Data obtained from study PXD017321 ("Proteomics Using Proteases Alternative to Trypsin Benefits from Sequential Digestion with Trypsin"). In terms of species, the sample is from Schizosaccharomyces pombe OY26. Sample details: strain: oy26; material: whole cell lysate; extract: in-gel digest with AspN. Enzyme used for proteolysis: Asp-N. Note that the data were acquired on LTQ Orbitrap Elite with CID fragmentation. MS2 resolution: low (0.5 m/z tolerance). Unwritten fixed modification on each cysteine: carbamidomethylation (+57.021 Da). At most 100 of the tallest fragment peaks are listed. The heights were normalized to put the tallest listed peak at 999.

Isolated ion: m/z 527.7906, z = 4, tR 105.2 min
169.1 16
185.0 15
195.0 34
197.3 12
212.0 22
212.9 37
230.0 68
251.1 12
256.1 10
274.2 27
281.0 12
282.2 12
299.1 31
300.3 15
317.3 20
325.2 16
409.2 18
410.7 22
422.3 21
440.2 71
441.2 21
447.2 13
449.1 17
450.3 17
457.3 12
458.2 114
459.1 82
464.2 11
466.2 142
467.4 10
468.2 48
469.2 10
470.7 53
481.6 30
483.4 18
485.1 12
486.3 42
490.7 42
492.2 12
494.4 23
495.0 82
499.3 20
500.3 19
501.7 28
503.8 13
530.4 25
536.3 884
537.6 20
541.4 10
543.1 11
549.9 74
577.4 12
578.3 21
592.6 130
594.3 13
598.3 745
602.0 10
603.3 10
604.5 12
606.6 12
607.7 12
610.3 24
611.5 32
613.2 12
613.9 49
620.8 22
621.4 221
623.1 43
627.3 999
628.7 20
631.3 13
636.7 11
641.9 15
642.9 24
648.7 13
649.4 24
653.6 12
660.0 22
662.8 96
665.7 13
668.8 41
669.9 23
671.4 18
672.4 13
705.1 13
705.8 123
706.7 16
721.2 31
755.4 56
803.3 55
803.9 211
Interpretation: DNSWPVALKFMGIGAKKVF [0.99]
Modified residues: none
Elemental formula: C100H154N24O24S
Precursor error: +2.1 ppm
Matched intensity: 57%
Measured neutral mass: 2107.133 Da
Explained peaks:
mz,ion
627.3,y17^3
536.3,y15^3
598.3,y16^3
803.9,y15^2
592.6,y5 or y16-17^3
705.8,y13^2
230.0,b2
299.1,b3-18
649.4,y6